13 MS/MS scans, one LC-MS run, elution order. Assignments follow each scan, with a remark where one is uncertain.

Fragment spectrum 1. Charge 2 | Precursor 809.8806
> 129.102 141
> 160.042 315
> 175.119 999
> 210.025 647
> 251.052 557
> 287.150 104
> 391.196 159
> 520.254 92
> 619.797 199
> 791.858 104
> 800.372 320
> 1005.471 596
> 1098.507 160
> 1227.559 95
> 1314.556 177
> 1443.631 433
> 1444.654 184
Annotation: 175.119 [y1], 391.196 [y3], 1314.556 [y12], 520.254 [b4], 1098.507 [b10], 1227.559 [b11], 1443.631 [b13], 287.150 [b2-17], 800.372 [p-18^2+]
Putative peptide: FRSEYSATGVETDR selected as M+1 (high, 90%)
Share of listed intensity explained: 48%
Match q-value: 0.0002
Source protein: Glycine-glutamate dipeptide porin (opdP, Q88PG7)
Residues: 221-234
Protein's organism: Pseudomonas putida
Precursor neutral mass: 1617.747 Da (M+1 peak)
Stretches of unproven order: F1-R2, S3-E4, Y5-V10, T12-D13

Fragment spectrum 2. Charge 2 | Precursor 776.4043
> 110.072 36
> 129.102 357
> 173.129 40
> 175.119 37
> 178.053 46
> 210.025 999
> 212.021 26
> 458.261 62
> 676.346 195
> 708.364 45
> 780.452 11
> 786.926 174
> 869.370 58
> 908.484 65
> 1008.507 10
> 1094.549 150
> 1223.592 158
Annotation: 175.119 [y1], 708.364 [y6], 908.484 [y8], 1094.549 [y10], 1223.592 [y11], 676.346 [y12^2+], 458.261 [b4], 173.129 [a2]
Putative peptide: SLKEGQ(deam)TVSFVAER (high, 90%)
Precursor error: +0.0 ppm
Share of listed intensity explained: 30%
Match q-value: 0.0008
Source protein: Nucleic acid cold-shock chaperone (cspA-II, Q88K29)
Residues: 44-57
Protein's organism: Pseudomonas putida
Precursor neutral mass: 1550.794 Da
Stretches of unproven order: S1-L2, G5-Q6, T7-V8, S9-E13

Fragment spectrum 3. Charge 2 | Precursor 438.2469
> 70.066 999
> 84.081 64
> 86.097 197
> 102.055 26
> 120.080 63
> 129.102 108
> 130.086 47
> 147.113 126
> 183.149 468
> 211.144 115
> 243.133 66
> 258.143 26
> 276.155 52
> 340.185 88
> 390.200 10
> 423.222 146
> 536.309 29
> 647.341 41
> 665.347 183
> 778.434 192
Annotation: 147.113 [y1], 276.155 [y2], 423.222 [y3], 536.309 [y4], 665.347 [y5], 778.434 [y6], 211.144 [b2], 340.185 [b3], 129.102 [y1-18], 130.086 [y1-17], 258.143 [y2-18], 647.341 [y5-18], 183.149 [a2], 243.133 [internal LE], 390.200 [internal EIF], 70.066 [Imm-P], 84.081 [Imm-K-17], 86.097 [Imm-L/I], 102.055 [Imm-E], 120.080 [Imm-F]
Putative peptide: PLEIFEK (low, 50%); alternatively PLELFEK (low, 50%)
These differ only by I and L, which have the same mass.
Precursor neutral mass: 874.479 Da

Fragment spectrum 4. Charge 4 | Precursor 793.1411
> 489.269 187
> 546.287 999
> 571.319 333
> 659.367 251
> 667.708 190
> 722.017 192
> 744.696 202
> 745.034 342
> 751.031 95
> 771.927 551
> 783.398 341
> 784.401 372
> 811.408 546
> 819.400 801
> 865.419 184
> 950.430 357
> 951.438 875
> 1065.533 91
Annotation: 489.269 [y5], 546.287 [y6], 659.367 [y7], 819.400 [y8], 1065.533 [y20^2+]
Putative peptide: TVAVHSTADRELM(ox)HLGLADESVC(cam)IGPASSK selected as M+2 (low, 60%)
Precursor neutral mass: 3168.535 Da (M+2 peak)

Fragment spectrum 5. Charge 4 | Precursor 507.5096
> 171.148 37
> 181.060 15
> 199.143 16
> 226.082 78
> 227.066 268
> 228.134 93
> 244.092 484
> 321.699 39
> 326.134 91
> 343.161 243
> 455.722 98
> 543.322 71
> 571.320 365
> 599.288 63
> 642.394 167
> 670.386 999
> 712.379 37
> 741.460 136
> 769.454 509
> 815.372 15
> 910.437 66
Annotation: 910.437 [y8], 455.722 [y8^2+], 599.288 [b6], 712.379 [b7]
Putative peptide: HSVFGALLQYPDTHGEVR selected as M+1 (low, 60%)
Precursor neutral mass: 2026.009 Da (M+1 peak)

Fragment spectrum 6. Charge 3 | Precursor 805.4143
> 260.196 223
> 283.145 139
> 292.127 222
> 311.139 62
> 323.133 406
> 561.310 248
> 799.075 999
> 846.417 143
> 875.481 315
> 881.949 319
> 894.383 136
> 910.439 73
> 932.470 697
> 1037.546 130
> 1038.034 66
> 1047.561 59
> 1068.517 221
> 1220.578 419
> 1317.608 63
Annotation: 260.196 [y2], 846.417 [y15^2+], 881.949 [y16^2+], 932.470 [y17^2+], 1037.546 [y19^2+], 323.133 [b3-17], 1068.517 [b20-18^2+], 799.075 [p-18^3+]
Putative peptide: QPNPLTAEQEAEYRAAIAAELK selected as M+1 (low, 50%); alternatively QPN(deam)PLTAEQEAEYRAAIAAELK (very low, 5%)
The extra dalton could be deamidation or an isotope peak.
Precursor neutral mass: 2413.221 Da (M+1 peak)

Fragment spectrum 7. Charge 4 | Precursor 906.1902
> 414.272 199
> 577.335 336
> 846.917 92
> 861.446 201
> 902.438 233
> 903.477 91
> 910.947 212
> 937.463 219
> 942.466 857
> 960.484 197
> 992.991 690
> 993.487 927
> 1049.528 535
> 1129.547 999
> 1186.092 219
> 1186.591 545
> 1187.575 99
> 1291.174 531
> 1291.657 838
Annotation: 414.272 [y4], 577.335 [y5], 942.466 [y16^2+], 992.991 [y17^2+], 1049.528 [y18^2+], 1129.547 [y19^2+], 1186.092 [y20^2+], 1291.174 [y22^2+], 993.487 [y17^2+ isotope], 1186.591 [y20^2+ isotope]
Putative peptide: QYQDTQSSTPLLC(cam)LTPTRYDISC(cam)QSVYGPLK selected as M+2 (moderate, 80%)
Precursor neutral mass: 3620.732 Da (M+2 peak)

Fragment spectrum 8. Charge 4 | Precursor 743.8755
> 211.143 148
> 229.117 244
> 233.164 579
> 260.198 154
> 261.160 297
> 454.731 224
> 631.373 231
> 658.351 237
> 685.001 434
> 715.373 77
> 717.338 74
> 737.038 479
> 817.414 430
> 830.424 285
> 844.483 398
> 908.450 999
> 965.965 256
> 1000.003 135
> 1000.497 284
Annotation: 260.198 [y2], 908.450 [y7], 454.731 [y7^2+], 261.160 [b2], 233.164 [a2]
Putative peptide: FIMPQAPTRPVTINGGYAM(ox)PSWYDIK selected as M+3 (low, 40%); alternatively FIM(ox)PQAPTRPVTINGGYAMPSWYDIK selected as M+3 (very low, 20%)
Same sequence; the site is what is uncertain.
Precursor neutral mass: 2971.473 Da (M+3 peak)

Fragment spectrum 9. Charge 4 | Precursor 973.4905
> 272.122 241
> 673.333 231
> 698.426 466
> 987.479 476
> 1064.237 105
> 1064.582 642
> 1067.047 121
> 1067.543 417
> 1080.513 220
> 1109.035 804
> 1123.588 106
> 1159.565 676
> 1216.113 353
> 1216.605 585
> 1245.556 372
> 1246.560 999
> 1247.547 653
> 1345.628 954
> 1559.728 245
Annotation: 698.426 [y6], 987.479 [y18^2+], 1080.513 [y19^2+], 1109.035 [y20^2+], 1159.565 [y21^2+], 1216.113 [y22^2+], 673.333 [b13^2+], 1216.605 [y22^2+ isotope]
Putative peptide: DKGVNYTAPQSLAIITGWGQSMEGTINDKDPVIVDR selected as M+2 (low, 55%)
Precursor neutral mass: 3889.933 Da (M+2 peak)

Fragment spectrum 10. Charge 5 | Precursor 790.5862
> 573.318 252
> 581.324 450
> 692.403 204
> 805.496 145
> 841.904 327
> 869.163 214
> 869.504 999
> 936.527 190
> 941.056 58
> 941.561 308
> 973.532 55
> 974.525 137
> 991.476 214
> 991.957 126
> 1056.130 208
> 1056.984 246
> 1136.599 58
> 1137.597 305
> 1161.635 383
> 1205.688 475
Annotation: 692.403 [y5], 805.496 [y6], 936.527 [y7], 1161.635 [y9], 581.324 [y9^2+], 974.525 [y16-18^2+]
Putative peptide: NHFQSLQQHWDANEMDKISEFVTPQMLEFLKR selected as M+2 (low, 50%)
Precursor neutral mass: 3947.895 Da (M+2 peak)

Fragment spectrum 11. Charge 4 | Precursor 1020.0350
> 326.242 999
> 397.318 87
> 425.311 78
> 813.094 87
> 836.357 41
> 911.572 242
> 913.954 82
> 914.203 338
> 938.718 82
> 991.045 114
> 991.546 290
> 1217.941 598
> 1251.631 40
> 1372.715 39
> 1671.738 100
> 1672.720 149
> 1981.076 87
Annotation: 911.572 [y8], 1372.715 [y12], 1981.076 [y18], 991.045 [y18^2+], 1217.941 [y34^3+], 326.242 [b3], 425.311 [b4], 397.318 [a4], 991.546 [y18^2+ isotope]
Putative peptide: LIVVPSGMDAADDYIVEHAVPGELVIC(cam)SDVPLADRLVK selected as M+1 (very low, 30%); alternatively LIVVPSGMDAADDYLVEHAVPGELVIC(cam)SDVPLADRLVK selected as M+1 (very low, 30%)
These differ only by I and L, which have the same mass.
Precursor neutral mass: 4076.111 Da (M+1 peak)

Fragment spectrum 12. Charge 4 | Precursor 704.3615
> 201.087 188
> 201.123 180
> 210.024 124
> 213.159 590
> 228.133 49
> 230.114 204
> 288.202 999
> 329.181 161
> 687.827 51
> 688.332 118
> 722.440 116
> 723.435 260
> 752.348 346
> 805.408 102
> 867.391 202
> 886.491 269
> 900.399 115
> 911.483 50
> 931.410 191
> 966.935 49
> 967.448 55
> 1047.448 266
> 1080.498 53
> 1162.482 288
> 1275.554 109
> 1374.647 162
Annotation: 288.202 [y2], 900.399 [y7], 1047.448 [y8], 1162.482 [y9], 1275.554 [y10], 1374.647 [y11], 687.827 [y11^2+], 752.348 [y12^2+], 931.410 [y15^2+], 966.935 [y16^2+], 1080.498 [y19^2+], 213.159 [b2], 201.087 [internal AE], 201.123 [internal SL], 228.133 [internal IGG], 230.114 [internal TQ], 329.181 [internal LAGS], 688.332 [y11^2+ isotope]
Putative peptide: VLAGSLIGGIAETQEVLDFC(cam)AEHDIR selected as M+1 (high, 90%)
Share of listed intensity explained: 78%
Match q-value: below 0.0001
Source protein: Coniferyl alcohol dehydrogenase (calA, Q88K65)
Residues: 289-314
Protein's organism: Pseudomonas putida
Precursor neutral mass: 2813.417 Da (M+1 peak)
Stretches of unproven order: V1-L2, A3-I7, G8-I10, E12-Q14, C20-D24, I25-R26

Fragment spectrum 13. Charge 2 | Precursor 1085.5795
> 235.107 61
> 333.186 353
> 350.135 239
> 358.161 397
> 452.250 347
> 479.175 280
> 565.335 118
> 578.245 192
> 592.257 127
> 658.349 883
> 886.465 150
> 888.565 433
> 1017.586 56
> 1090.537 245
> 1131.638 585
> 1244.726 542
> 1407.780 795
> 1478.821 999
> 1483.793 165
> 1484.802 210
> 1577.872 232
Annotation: 452.250 [y4], 565.335 [y5], 888.565 [y8], 1017.586 [y9], 1131.638 [y10], 1244.726 [y11], 1407.780 [y12], 1478.821 [y13], 1577.872 [y14], 358.161 [b3], 592.257 [b5], 235.107 [internal YA], 350.135 [internal DYA], 479.175 [internal EDYA]
Putative peptide: IEDYAVAYLNEPLLLSFAK selected as M+1 (very high, 99%)
Share of listed intensity explained: 70%
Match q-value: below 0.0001
Source protein: NAD-specific glutamate dehydrogenase (gdhB, Q88L55)
Residues: 277-295
Protein's organism: Pseudomonas putida
Precursor neutral mass: 2169.144 Da (M+1 peak)
Stretches of unproven order: I1-D3, Y4-A5, P12-L14, S16-K19

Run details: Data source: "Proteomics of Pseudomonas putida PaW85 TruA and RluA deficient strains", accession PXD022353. Material from Pseudomonas putida KT2440 was analysed. Sample conditions: strain: PaW85 (KT2440 isogenic); material: whole cells; genotype: truA deletion; medium: M9 glucose + casamino acids; time: mid-log phase. Protease for the digest: trypsin. The experiment used LTQ Orbitrap XL as its mass spectrometer.